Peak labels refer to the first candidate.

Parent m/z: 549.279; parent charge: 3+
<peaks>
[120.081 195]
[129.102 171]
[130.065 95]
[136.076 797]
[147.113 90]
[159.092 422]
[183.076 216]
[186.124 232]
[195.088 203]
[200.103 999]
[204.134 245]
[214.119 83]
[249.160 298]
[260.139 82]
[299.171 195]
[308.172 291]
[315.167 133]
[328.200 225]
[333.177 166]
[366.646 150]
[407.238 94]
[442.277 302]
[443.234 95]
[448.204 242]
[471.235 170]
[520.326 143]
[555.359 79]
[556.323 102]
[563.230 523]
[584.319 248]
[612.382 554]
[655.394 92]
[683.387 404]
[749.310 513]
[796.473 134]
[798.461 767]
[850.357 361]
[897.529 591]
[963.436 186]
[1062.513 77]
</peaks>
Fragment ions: 147.113 (y1 +K), 204.134 (y2 +G), 333.177 (y3 +E), 448.204 (y4 +D), 563.230 (y5 +D), 749.310 (y6 +W), 850.357 (y7 +T), 963.436 (y8 +L), 1062.513 (y9 +V), 471.235 (b4), 584.319 (b5 +L), 683.387 (b6 +V), 796.473 (b7 +L), 129.102 (y1-H2O), 186.124 (y2-H2O), 315.167 (y3-H2O), 366.646 (y6-NH3²⁺), 249.160 (a2), 556.323 (a5), 655.394 (a6), 195.088 (internal GH), 308.172 (internal LGH), 407.238 (internal GHLV), 136.076 (Imm-Y), 159.092 (Imm-W)
Interpretation: YLGHLVLTWDDEGK
ID confidence: 99%
Mods: none; Elemental formula: C76H112N18O23; Monoisotopic mass: 1644.8148 Da; Share of listed intensity explained: 58%; Cleavages seen: 10 of 13; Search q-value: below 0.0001; Protein match: 5'-Nucleotidase domain protein (Pden_2882, A1B622); Residues: 282-295; Taxon: Paracoccus denitrificans; Neutral mass: 1644.815 Da

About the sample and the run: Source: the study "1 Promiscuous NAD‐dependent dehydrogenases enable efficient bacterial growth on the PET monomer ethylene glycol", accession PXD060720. Sample species: Paracoccus denitrificans SD1. The sample: material: cells. Proteins were digested with trypsin. These are HCD spectra acquired on Orbitrap Exploris 480.